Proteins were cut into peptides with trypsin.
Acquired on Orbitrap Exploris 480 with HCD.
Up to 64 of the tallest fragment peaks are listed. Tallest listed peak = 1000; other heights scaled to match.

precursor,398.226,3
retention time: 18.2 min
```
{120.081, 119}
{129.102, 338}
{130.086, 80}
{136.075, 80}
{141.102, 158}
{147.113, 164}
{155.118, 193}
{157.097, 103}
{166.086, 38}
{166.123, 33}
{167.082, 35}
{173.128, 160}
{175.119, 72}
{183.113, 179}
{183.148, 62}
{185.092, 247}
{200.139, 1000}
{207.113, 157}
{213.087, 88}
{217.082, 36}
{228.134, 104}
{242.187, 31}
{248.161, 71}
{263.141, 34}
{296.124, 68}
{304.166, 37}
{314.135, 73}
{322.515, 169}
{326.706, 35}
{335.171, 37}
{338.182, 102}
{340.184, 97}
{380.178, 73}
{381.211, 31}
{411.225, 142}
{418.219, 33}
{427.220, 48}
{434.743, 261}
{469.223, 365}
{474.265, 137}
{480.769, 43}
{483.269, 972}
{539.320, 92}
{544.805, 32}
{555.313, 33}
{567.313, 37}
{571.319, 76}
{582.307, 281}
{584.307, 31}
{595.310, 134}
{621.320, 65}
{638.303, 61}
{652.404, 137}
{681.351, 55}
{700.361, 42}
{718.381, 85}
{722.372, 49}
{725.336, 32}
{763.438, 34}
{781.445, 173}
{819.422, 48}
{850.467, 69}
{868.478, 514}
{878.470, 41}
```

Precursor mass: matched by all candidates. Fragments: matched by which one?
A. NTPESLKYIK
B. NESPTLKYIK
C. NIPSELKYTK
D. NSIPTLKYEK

Answer: C
Matches (b and y ions) = 1 for A, 1 for B, 11 for C and 3 for D.

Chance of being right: 0.99
Peaks accounted for: 129.102 (y1-H2O) | 130.086 (y1-NH3) | 136.075 (Imm-Y) | 147.113 (y1) | 157.097 (internal PS-CO) | 167.082 (internal PS-H2O) | 185.092 (internal PS) | 200.139 (a2) | 217.082 (internal SE) | 228.134 (b2) | 242.187 (internal LK) | 248.161 (y2) | 296.124 (internal PSE-H2O) | 314.135 (internal PSE) | 322.515 (y8^3+) | 326.706 (y5^2+) | 411.225 (y3) | 427.220 (internal IPSE) | 434.743 (y7^2+) | 474.265 (y8-H2O^2+) | 483.269 (y8^2+) | 539.320 (y4) | 555.313 (internal PSELK) | 652.404 (y5) | 718.381 (internal PSELKY) | 763.438 (y6-H2O) | 781.445 (y6) | 850.467 (y7-H2O) | 868.478 (y7)